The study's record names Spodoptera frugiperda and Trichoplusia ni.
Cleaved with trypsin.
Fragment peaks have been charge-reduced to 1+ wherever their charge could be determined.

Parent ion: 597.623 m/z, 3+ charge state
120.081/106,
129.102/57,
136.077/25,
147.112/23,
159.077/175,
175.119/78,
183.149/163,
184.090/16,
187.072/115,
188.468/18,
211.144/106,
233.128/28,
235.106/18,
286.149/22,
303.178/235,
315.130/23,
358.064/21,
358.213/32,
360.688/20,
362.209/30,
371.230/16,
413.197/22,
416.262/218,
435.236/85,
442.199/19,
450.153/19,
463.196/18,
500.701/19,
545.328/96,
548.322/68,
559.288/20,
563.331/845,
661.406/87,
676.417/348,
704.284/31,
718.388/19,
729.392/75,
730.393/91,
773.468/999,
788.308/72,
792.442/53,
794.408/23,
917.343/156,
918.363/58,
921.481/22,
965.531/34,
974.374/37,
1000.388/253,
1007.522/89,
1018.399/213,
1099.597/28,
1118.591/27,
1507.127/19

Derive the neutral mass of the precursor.
1789.847 Da, calculated as (m/z − 1.00728) × 3.

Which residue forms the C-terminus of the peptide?
R (arginine).

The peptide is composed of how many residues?
It has 16 residues.

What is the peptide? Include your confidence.
DAQDDKDETPLFLGAR - confident

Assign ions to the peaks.
120.081 immonium F; 159.077 a2; 175.119 y1; 183.149 int. PL-CO; 187.072 b2; 211.144 int. PL; 286.149 y3-NH3; 303.178 y3; 315.130 b3; 358.213 int. PLF; 416.262 y4; 500.701 b9-H2O^2+; 563.331 y5; 676.417 y6; 773.468 y7; 788.308 b7; 917.343 b8; 1000.388 b9-H2O; 1018.399 b9; 1118.591 y10

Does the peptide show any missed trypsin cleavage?
1, C-terminal to K6.

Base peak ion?
The peak at m/z 773.468 is assigned to y7, which represents the last 7 residues (PLFLGAR), charge 1+.

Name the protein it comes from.
Neurogenic locus Notch protein isoform X1 (LOC118262320, A0A9R0DVQ9, Spodoptera frugiperda), residues 2091 to 2106 (other genes whose proteins hold it: 2).